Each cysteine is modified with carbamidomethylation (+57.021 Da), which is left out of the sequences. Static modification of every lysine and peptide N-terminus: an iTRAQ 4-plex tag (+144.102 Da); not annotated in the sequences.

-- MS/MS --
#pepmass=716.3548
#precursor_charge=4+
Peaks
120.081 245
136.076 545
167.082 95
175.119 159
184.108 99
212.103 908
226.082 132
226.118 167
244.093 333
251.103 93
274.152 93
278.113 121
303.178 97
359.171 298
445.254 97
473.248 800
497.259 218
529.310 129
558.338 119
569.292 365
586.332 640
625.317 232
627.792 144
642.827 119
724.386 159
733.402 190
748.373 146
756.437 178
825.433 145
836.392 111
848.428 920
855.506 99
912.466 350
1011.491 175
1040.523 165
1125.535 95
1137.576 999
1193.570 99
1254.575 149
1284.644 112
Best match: EAQIFDYNEIPNFPQSTVQGHAGR (0.99)
Modified residues: only the fixed ones | Elemental formula: C124[13C]3H188N35[15N]O40 | Theoretical neutral mass: 2861.3855 Da | Precursor mass error: +1.6 ppm | Intensity explained: 91% | Cleavages seen: 19 of 23 | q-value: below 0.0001 | Measured neutral mass: 2861.390 Da
Matched peaks: 1137.576 (y(11)) | 848.428 (b(6)) | 212.103 (int PN) | 473.248 (b(3)) | 586.332 (b(4)) | 136.076 (imm(Y)) | 569.292 (y(11)++) | 912.466 (y(9)) | 244.093 (int NE) | 359.171 (int PNF) | 120.081 (imm(F)) | 625.317 (y(6)) | 497.259 (y(5)) | 733.402 (b(5)) | 1011.491 (b(7)) | 226.118 (int PQ) | 1040.523 (y(10)) | 175.119 (y(1)) | 724.386 (y(7)) | 1254.575 (b(9)) | 748.373 (y(14)++) | 825.433 (y(8)) | 226.082 (int NE-H2O) | 278.113 (int YN) | 642.827 (y(12)++) | 558.338 (a(4)) | 1284.644 (y(12)) | 184.108 (int PN-CO) | 303.178 (y(3)) | 445.254 (a(3)) | 1125.535 (b(8)) | 274.152 (b(1))

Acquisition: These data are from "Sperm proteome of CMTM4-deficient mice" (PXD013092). organism=Mus musculus. Experimental condition: material: sperm; itraq mix: Cmtm4 knockout and wild type. The peptides result from digestion with trypsin. These spectra were measured on Q Exactive.